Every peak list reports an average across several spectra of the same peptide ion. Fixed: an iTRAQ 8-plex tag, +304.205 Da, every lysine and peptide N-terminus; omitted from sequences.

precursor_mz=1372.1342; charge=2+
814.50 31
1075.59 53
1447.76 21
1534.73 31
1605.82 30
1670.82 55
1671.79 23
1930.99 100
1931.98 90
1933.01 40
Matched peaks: {"y16": 1930.99, "y16 isotope": 1931.98}
Match: MVYDYYASGAEDQWTLQENR
Posterior probability: 0.60
Not ruled out: none close

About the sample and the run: The specimen is from Arabidopsis thaliana. Spectra were acquired by CID fragmentation. The fragment scans are low resolution (about ±0.5 m/z).